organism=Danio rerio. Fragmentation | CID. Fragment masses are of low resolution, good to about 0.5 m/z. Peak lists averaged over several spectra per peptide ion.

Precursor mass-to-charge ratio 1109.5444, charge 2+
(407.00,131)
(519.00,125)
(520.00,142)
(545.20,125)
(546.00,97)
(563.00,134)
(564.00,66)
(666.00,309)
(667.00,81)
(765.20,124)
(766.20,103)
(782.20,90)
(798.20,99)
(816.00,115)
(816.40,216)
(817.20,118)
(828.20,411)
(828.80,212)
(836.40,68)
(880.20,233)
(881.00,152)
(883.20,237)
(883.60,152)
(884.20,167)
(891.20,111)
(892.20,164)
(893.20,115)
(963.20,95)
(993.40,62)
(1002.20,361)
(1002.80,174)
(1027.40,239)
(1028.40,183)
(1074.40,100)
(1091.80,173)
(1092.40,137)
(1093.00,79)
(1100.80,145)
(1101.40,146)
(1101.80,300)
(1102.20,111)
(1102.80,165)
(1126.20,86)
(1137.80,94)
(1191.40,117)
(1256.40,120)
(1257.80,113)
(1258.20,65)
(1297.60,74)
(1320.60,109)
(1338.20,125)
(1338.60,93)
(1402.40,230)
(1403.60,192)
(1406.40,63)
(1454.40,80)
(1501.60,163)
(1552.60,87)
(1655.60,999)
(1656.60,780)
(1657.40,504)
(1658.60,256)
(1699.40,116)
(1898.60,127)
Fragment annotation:
a(4) 407.00
y(4) 519.00
b(5)-H2O 545.20
b(5) 563.00
b(5) 13C 564.00
y(5) 666.00
y(5) 13C 667.00
y(6) 765.20
b(8)-H2O 798.20
b(8) 816.40
y(14)++ 828.20
y(7) 880.20
y(15)++ 892.20
b(9) 963.20
y(17)-H2O++ 993.40
y(17)++ 1002.20
y(8) 1027.40
y(8) 13C 1028.40
b(10)-H2O 1074.40
b(10) 1092.40
y(9) 1126.20
b(11) 1191.40
b(12)-H2O 1320.60
b(12) 1338.60
y(11) 1402.40
y(11) 13C 1403.60
y(12) 1501.60
b(14) 1552.60
y(14) 1655.60
y(14) 13C 1656.60
b(17)-NH3 1898.60
Ranking:
1. TLGYQPGVFEVFDVFSEQR, secure, 99%
Molecular formula: C103H148N24O31; Calculated mass: 2217.0742 Da; Matched intensity: 57%; Cleavages seen: 12 of 18; Order not shown by the fragments: T1-L2, G3-Y4, P6-G7, S16-R19